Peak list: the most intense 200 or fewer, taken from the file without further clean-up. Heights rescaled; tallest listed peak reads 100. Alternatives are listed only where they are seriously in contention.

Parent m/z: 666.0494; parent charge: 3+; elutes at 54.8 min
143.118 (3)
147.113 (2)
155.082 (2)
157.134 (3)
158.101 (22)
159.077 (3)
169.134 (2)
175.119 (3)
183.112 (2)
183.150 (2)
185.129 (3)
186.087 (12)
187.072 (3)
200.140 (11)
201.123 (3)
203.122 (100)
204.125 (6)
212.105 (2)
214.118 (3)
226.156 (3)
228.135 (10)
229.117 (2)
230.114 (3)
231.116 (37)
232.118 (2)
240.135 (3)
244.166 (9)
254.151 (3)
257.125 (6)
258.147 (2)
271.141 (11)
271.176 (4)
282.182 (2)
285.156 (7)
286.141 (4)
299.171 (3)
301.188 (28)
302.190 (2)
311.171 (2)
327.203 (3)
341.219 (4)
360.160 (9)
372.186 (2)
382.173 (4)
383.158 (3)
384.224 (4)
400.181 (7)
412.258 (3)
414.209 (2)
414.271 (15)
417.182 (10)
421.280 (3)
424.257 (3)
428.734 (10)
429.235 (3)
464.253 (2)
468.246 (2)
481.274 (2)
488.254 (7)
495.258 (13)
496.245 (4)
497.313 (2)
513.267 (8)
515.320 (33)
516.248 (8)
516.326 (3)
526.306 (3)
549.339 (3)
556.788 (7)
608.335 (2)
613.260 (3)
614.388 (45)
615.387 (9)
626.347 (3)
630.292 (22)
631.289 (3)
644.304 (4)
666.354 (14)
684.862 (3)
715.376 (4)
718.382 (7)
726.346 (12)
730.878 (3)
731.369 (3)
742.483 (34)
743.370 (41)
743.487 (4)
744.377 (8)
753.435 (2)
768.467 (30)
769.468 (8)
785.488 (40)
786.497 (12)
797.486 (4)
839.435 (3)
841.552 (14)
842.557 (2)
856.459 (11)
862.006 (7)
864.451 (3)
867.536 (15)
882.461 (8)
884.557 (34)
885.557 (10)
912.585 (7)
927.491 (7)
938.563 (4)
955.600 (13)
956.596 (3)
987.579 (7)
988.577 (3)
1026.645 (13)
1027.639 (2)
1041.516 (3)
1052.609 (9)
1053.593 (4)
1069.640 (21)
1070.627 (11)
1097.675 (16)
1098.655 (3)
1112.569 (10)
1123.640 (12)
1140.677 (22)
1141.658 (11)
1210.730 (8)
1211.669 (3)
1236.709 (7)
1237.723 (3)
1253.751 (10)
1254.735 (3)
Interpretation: MVEGVNILANAVK(carb)VTLGPK [90%]
Mods: carbamylation on K13
Monoisotopic mass: 1995.1187 Da
Precursor error: +3.8 ppm
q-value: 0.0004
Observed mass: 1995.126 Da
Peak identities: a2+ 203.122 | y6+ 614.388 | b7+ 743.370 | y7+ 785.488 | b2+ 231.116 | y8+ 884.557 | y5+ 515.320 | y7-NH3+ 768.467 | y3+ 301.188 | b6+ 630.292 | y11+ 1140.677 | y10+ 1069.640 | y4+ 414.271 | y8-NH3+ 867.536 | y9+ 955.600 | y11-NH3+ 1123.640 | internal AN 186.087 | b7-NH3+ 726.346 | y7+ isotope 786.497 | internal NI-CO 200.140 | internal GVN 271.141 | b8+ 856.459 | b11+ 1112.569 | y8+ isotope 885.557 | internal NI 228.135 | y12+ 1253.751 | b4+ 417.182 | y2+ 244.166 | y6+ isotope 615.387 | b3+ 360.160 | y10-NH3+ 1052.609 | y7-NH3+ isotope 769.468 | b5+ 516.248 | b7+ isotope 744.377 | a5+ 488.254 | internal NAV 285.156 | internal EGVN 400.181 | b9+ 927.491 | internal ANA 257.125 | a2+ isotope 204.125 | internal GVNI 384.224 | y9-NH3+ 938.563 | internal VEG 286.141 | internal VK(carb) 271.176 | internal NIL 341.219 | b8-NH3+ 839.435 | y2-H2O+ 226.156 | internal LA 185.129 | internal LAN 299.171 | b6-NH3+ 613.260 | internal VT 201.123 | internal VNI 327.203 | y5+ isotope 516.326 | internal VN 214.118 | internal LA-CO 157.134 | internal EG 187.072 | y9+ isotope 956.596 | internal NILA 412.258 | internal EG-CO 159.077 | internal VE 229.117 | y3+ isotope 302.190 | y5-H2O+ 497.313 | b2+ isotope 232.118 | y1+ 147.113 | internal VT-H2O 183.112 | internal GP 155.082

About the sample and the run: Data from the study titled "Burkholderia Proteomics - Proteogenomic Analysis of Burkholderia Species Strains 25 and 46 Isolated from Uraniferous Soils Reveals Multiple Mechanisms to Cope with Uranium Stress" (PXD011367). The sample was taken from Burkholderia sp. H5.7(2011). Recorded for this sample: strain: SRS-46; genome: SAMN08567954; material: cells; treatment: untreated (no uranium); dose: 0 µM uranium; time: 1 day; medium: 4 M medium with 0.04% yeast extract. enzyme=trypsin. Tandem mass spectra were obtained on Q Exactive.